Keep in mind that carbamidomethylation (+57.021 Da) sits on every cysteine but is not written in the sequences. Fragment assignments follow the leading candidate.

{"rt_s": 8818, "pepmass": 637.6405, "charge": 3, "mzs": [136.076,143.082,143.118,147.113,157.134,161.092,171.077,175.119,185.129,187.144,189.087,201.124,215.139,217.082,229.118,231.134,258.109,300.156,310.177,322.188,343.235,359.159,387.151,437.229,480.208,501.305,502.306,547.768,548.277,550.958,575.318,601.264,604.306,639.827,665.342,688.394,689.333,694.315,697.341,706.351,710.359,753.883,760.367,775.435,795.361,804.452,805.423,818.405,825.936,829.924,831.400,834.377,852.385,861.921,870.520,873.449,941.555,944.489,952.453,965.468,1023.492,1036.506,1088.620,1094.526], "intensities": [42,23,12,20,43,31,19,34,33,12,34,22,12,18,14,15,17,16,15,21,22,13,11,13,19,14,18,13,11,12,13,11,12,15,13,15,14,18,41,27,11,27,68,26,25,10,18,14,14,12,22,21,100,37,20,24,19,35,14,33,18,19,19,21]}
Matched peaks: [(161.09, "a2"), (171.08, "b2-18"), (175.12, "y1"), (189.09, "b2"), (258.11, "b3-18"), (300.16, "IDA internal"), (387.15, "b4-18"), (547.77, "y10^2"), (604.31, "y11^2"), (639.83, "y12^2"), (665.34, "y13-64^2"), (697.34, "y13^2"), (706.35, "y6"), (753.88, "y14^2"), (805.42, "y7"), (818.41, "y15^2"), (829.92, "y16-64^2"), (861.92, "y16^2"), (952.45, "y8"), (1023.49, "y9"), (1094.53, "y10")]
Rank 1: STSEIDALAAM[+15.9949]VSDSNKR 99%
Calculated mass: 1909.9051 Da; Precursor error: -2.8 ppm; Explained intensity: 32%; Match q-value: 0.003; Neutral mass: 1909.900 Da; Termini: one end was not made by the enzyme

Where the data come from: Sample conditions: organism: Synechococcus; treatment: cyanophage infection. Digest: trypsin. The peptide ions were fragmented by HCD; the mass spectrometer was Q Exactive.